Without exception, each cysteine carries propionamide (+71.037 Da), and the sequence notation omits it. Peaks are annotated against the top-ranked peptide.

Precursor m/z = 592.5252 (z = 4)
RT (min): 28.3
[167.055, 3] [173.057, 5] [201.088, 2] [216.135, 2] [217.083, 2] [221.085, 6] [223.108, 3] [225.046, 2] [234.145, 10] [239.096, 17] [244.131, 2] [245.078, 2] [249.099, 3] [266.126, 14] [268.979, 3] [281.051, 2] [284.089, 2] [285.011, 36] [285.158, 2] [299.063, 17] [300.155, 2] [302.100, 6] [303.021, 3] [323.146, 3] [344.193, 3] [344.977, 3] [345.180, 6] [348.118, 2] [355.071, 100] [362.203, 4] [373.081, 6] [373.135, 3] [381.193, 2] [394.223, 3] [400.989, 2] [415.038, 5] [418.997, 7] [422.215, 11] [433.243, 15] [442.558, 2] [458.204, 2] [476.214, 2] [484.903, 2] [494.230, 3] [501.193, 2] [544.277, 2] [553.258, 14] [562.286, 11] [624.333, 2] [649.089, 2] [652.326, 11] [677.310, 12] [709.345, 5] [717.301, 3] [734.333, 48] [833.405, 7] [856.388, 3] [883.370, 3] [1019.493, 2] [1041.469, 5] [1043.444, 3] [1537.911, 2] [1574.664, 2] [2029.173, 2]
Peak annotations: [(234.145, "y2"), (362.203, "y3"), (433.243, "y4"), (562.286, "y5"), (677.310, "y6"), (734.333, "y7"), (833.405, "y8"), (266.126, "b2"), (323.146, "b3"), (422.215, "b4"), (553.258, "b5"), (652.326, "b6"), (709.345, "b7"), (856.388, "b8"), (1041.469, "b10"), (216.135, "y2-H2O"), (344.193, "y3-H2O"), (345.180, "y3-NH3"), (544.277, "y5-H2O"), (717.301, "y7-NH3"), (249.099, "b2-NH3"), (394.223, "a4"), (624.333, "a6"), (173.057, "internal-GD"), (201.088, "internal-EA"), (217.083, "internal-DE-CO"), (244.131, "internal-KD"), (245.078, "internal-DE"), (284.089, "internal-GDE-H2O"), (285.158, "internal-QGV"), (302.100, "internal-GDE"), (373.135, "internal-GDEA"), (494.230, "internal-KDSY")]
Peptide: HQGVMVGM[+15.9949]GQKDSYVGDEAQSK
Chance of being right: 99%
Mods: oxidation on M8; Elemental formula: C97H155N29O36S2; Theoretical neutral mass: 2366.0631 Da; Precursor mass error: +3.6 ppm; Share of listed intensity explained: 48%; Bonds covered: 15 of 21

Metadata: Sampled organism(s): Homo sapiens. Sample conditions: material: primary hepatic stellate cells; treatment: recombinant His-tagged TSG-6; time: 2 h; extract: anti-His tag co-immunoprecipitation. Enzyme: trypsin. The instrument was Orbitrap Fusion, and the fragmentation method was HCD.